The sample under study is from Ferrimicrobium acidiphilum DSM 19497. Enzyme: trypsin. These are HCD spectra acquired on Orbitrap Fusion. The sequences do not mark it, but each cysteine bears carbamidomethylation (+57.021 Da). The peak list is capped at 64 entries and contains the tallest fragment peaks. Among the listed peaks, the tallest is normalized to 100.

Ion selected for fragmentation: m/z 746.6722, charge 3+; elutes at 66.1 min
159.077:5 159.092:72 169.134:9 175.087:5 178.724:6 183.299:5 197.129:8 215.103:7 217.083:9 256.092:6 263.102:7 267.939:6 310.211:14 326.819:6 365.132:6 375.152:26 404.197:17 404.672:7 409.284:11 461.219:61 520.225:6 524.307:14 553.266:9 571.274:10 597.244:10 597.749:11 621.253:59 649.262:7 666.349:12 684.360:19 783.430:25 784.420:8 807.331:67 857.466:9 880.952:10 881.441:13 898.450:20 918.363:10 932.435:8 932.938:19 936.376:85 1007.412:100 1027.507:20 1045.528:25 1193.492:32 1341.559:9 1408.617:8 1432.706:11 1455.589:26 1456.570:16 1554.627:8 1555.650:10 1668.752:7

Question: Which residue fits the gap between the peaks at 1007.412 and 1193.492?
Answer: The difference is 186.080, which corresponds to tryptophan (W), residue mass 186.079.

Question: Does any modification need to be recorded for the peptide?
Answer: None.

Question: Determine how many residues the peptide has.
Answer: It contains 19 residues.

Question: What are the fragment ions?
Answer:
159.077,b2
159.092,Imm-W
169.134,int. PV-CO
197.129,int. PV
215.103,int. VD
217.083,int. DT
256.092,b3-H2O
263.102,int. DF
310.211,int. PVL
375.152,b4
404.197,y3
409.284,int. PVLV
461.219,y4
520.225,int. DFWA
524.307,int. PVLVD
553.266,b6-H2O
571.274,b6
597.244,y9²⁺
597.749,y9²⁺ iso1
621.253,y5
666.349,b7-H2O
684.360,b7
783.430,b8
807.331,y6
898.450,b9
918.363,y7-H2O
932.435,y15²⁺
936.376,y7
1007.412,y8
1027.507,b10-H2O
1045.528,b10
1193.492,y9
1455.589,y11

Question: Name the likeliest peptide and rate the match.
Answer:
1) ASDTPVLVDFWAEWCGPCK - 99%